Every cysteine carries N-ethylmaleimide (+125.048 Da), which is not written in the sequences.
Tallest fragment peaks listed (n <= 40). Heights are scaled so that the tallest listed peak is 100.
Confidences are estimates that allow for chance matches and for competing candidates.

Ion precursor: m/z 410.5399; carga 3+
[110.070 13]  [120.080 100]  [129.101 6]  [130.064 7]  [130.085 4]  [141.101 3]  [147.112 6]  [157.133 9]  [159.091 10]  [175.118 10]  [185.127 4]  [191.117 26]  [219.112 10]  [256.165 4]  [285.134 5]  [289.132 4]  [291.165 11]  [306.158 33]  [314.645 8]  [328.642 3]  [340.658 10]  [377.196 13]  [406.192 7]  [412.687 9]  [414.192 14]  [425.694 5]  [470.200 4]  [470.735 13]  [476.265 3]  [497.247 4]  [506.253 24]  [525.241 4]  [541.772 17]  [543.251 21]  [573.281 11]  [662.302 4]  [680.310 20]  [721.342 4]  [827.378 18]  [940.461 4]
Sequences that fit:
* FAALFHHDGSK (confidence 0.99)
Mods: none; Calculated mass: 1228.5989 Da; Share of listed intensity explained: 74%; Cleavages seen: 9 of 10; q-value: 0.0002
Ions assigned: imm(H) = 110.070, imm(F) = 120.080, y1-H2O = 129.101, y1-NH3 = 130.085, y1 = 147.112, int. AL-CO = 157.133, int. AL = 185.127, a2 = 191.117, b2 = 219.112, int. AAL = 256.165, int. FH = 285.134, y3 = 291.165, y6²⁺ = 340.658, y4 = 406.192, y7²⁺ = 414.192, y8²⁺ = 470.735, y9-H2O²⁺ = 497.247, y9²⁺ = 506.253, y5-H2O = 525.241, y10²⁺ = 541.772, y5 = 543.251, y6-H2O = 662.302, y6 = 680.310, y7 = 827.378, y8 = 940.461

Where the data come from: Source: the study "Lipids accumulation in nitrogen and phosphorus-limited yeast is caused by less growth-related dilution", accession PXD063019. Organisms in this study: Yarrowia lipolytica and Rhodotorula toruloides. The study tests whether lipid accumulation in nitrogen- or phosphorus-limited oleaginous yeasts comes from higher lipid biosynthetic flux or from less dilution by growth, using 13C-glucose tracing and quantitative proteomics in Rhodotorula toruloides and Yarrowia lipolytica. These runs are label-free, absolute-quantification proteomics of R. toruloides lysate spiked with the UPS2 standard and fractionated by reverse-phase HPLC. Recorded for this sample: strain: IFO0880; material: cells; method: label-free data-dependent acquisition, Orbitrap Fusion Lumos. Protein digestion was performed with trypsin. Precursors were fragmented using HCD.